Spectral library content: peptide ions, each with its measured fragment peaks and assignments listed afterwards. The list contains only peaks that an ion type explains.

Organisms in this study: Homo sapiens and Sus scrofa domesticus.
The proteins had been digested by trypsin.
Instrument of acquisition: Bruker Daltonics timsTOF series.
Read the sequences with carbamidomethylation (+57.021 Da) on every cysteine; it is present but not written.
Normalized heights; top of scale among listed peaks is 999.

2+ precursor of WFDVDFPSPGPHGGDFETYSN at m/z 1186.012
220.0914 (321)(y2) 334.1523 (279)(b2) 383.1571 (494)(y3) 449.1841 (222)(b3) 548.2566 (326)(b4) 613.2465 (310)(y5) 663.2769 (999)(b5) 782.3492 (368)(a6)
810.3506 (421)(b6) 994.4257 (402)(b8) 1076.4574 (456)(b19++) 1119.9834 (456)(b20++) 1130.5160 (272)(b10-H2O) 1177.4991 (969)(prec-NH3++)
Confidence: 0.99